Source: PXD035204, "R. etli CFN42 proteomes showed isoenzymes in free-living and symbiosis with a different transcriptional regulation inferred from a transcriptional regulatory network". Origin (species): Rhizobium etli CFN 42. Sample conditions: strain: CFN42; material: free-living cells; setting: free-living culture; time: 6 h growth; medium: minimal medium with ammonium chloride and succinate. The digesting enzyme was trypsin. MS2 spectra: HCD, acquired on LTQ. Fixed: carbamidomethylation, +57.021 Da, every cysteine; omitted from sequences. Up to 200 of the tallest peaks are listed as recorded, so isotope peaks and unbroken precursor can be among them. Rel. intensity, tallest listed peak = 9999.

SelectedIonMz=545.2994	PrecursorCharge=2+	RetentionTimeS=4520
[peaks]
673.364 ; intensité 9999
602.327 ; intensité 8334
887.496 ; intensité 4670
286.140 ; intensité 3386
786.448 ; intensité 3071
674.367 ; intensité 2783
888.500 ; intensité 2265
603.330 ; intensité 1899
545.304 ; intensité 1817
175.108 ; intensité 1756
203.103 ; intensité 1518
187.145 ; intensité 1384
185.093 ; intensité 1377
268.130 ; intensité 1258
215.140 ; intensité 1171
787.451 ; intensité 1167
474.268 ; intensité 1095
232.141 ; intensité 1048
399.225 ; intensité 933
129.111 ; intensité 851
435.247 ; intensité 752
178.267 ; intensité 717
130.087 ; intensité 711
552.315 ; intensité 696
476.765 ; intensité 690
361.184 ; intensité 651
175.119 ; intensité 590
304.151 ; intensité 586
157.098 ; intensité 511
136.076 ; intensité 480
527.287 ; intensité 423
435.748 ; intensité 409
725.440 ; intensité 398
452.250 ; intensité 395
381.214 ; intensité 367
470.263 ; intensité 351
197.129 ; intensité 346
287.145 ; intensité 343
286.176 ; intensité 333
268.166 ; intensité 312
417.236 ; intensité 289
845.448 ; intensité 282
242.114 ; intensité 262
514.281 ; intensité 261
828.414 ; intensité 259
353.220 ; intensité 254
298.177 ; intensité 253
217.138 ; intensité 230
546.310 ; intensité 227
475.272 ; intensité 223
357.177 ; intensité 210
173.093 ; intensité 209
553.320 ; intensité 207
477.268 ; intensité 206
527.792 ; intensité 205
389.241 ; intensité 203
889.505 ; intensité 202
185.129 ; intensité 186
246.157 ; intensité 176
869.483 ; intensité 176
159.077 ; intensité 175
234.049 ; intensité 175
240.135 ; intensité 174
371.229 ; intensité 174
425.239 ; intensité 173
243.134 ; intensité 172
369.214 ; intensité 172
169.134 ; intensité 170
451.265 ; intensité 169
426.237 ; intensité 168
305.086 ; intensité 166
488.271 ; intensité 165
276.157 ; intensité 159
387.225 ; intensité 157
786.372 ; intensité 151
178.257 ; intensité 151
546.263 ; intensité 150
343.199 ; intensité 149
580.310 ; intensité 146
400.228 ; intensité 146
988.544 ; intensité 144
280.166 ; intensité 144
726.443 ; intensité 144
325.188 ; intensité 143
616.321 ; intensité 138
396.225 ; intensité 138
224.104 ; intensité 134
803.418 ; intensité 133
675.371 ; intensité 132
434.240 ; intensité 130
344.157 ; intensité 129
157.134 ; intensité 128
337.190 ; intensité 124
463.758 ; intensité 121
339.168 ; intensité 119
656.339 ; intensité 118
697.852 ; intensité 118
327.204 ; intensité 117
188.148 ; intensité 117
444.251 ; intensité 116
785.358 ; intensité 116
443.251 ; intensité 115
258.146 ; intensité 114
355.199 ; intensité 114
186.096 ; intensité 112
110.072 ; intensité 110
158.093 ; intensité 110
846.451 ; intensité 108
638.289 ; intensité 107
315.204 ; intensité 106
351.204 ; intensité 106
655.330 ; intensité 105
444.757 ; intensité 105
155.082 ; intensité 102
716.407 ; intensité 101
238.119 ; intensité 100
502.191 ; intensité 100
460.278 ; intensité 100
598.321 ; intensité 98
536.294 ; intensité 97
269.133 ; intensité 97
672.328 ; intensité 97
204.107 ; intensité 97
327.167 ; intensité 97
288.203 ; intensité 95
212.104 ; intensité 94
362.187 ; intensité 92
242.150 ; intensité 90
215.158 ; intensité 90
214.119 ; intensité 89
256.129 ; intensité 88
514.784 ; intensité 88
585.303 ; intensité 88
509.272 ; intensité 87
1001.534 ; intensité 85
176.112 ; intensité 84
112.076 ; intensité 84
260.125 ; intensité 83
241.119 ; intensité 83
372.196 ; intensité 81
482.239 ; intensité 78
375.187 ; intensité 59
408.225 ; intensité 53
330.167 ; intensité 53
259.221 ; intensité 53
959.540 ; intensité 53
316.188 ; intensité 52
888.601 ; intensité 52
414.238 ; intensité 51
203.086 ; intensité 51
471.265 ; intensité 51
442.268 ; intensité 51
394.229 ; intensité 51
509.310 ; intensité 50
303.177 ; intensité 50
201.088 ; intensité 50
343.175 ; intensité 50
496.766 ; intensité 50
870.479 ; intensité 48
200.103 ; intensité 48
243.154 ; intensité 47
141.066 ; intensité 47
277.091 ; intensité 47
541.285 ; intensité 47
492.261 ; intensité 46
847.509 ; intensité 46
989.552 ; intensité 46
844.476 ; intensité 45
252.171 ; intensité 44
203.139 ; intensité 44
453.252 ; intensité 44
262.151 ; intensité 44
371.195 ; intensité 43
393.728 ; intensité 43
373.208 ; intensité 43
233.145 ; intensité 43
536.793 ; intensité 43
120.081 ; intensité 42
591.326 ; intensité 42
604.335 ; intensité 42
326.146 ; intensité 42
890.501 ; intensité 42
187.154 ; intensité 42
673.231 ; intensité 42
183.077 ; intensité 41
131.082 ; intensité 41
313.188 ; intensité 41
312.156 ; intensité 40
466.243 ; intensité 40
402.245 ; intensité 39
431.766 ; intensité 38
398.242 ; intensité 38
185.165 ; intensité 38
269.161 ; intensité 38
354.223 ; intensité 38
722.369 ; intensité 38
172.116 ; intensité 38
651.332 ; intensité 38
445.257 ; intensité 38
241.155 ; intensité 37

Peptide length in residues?
Peptide length = 11 residues.

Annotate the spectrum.
175.119 → y1 +R
232.141 → y2 +G
361.184 → y3 +E
474.268 → y4 +I
602.327 → y6 +GA
673.364 → y7 +A
337.190 → y7++
786.448 → y8 +L
393.728 → y8++
887.496 → y9 +T
444.251 → y9++
988.544 → y10 +T
203.103 → b2 +TT
304.151 → b3 +T
417.236 → b4 +L
488.271 → b5 +A
158.093 → y1-NH3
343.175 → y3-H2O
344.157 → y3-NH3
585.303 → y6-NH3
656.339 → y7-NH3
869.483 → y9-H2O
435.247 → y9-H2O++
185.093 → b2-H2O
286.140 → b3-H2O
399.225 → b4-H2O
470.263 → b5-H2O
527.287 → b6-H2O
598.321 → b7-H2O
175.108 → a2
276.157 → a3
389.241 → a4
460.278 → a5
536.294 → p-H2O++
545.304 → p++
157.134 → internal LA-CO
185.129 → internal LA
187.145 → internal TL-CO
197.129 → internal TL-H2O
200.103 → internal AGA
215.140 → internal TL
242.150 → internal LAG
243.134 → internal IE
268.166 → internal TLA-H2O
286.176 → internal TLA
298.177 → internal TTL-H2O
313.188 → internal LAGA
316.188 → internal TTL
343.199 → internal TLAG
371.195 → internal GAIE
387.225 → internal TTLA
176.112 → a2 isotope
186.096 → b2-H2O isotope
188.148 → internal TL-CO isotope
204.107 → b2 isotope
233.145 → y2 isotope
287.145 → b3-H2O isotope
362.187 → y3 isotope
400.228 → b4-H2O isotope
435.748 → y9-H2O++ isotope
444.757 → y9++ isotope
445.257 → y9++ 2nd isotope
471.265 → b5-H2O isotope
475.272 → y4 isotope
536.793 → p-H2O++ isotope
603.330 → y6 isotope
604.335 → y6 2nd isotope
674.367 → y7 isotope
675.371 → y7 2nd isotope
787.451 → y8 isotope
870.479 → y9-H2O isotope
888.500 → y9 isotope
889.505 → y9 2nd isotope
890.501 → y9 3rd isotope
989.552 → y10 isotope

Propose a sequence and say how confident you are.
TTTLAGAIEGR
ID confidence: near certain, 99%

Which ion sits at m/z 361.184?
The signal at m/z 361.184 corresponds to y3, namely the last 3 residues (EGR), charge 1+.